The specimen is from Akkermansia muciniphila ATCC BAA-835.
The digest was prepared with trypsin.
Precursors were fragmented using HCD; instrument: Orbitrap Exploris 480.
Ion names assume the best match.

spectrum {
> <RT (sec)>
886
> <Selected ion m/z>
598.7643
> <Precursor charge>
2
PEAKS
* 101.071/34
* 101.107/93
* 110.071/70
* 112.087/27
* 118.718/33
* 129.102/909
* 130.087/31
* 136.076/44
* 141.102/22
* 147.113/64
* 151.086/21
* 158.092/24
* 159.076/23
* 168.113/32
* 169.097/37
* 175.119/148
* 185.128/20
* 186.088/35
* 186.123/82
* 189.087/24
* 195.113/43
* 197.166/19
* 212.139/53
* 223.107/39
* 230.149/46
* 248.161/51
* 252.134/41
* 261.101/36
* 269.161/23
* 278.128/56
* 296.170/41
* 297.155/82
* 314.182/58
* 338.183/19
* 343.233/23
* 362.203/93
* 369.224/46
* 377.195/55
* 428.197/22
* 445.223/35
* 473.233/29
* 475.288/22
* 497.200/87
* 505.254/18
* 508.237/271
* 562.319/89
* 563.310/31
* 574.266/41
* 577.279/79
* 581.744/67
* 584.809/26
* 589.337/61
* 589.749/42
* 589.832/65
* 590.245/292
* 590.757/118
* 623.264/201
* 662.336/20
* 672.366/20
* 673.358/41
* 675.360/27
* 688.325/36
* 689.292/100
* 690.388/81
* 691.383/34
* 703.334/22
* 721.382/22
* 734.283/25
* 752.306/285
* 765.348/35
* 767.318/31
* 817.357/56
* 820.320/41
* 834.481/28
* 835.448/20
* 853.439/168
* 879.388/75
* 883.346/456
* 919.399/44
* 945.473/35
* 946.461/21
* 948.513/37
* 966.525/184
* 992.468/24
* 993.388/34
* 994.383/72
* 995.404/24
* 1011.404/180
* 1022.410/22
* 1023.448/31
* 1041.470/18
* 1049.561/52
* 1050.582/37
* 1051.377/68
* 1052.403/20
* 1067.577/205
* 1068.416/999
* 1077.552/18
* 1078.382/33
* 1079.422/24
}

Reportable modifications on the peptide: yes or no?
No reportable modification.

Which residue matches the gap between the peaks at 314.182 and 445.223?
Delta = 131.041; match: methionine (M) (residue mass 131.040).

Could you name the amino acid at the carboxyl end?
R, that is, arginine.

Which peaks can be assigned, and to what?
m/z 175.119: y1
m/z 278.128: y2
m/z 377.195: y3
m/z 508.237: y4
m/z 623.264: y5
m/z 752.306: y6
m/z 883.346: y7
m/z 1011.404: y8
m/z 1068.416: y9
m/z 186.123: b2
m/z 314.182: b3
m/z 445.223: b4
m/z 574.266: b5
m/z 689.292: b6
m/z 919.399: b8
m/z 1022.410: b9
m/z 158.092: y1-NH3
m/z 261.101: y2-NH3
m/z 993.388: y8-H2O
m/z 994.383: y8-NH3
m/z 497.200: y8-H2O++
m/z 168.113: b2-H2O
m/z 169.097: b2-NH3
m/z 296.170: b3-H2O
m/z 297.155: b3-NH3
m/z 428.197: b4-NH3
m/z 101.107: a1
m/z 590.245: p-NH3++
m/z 186.088: int. GQ
m/z 101.071: Q immonium
m/z 112.087: R-NH3 immonium

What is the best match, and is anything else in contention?
KGQMEDMVCR
Match probability: 99%
Alternatives: n/a
Further peaks fit a co-eluting peptide: KTLYQSINTK, 2+, precursor 598.34. Ions: y1 147.113, b2 230.149, y2 248.161, b3 343.233, y3 362.203, y4 475.288, y5 562.319, y7 853.439, b8 948.513, y8 966.525, b9 1049.561, y9 1067.577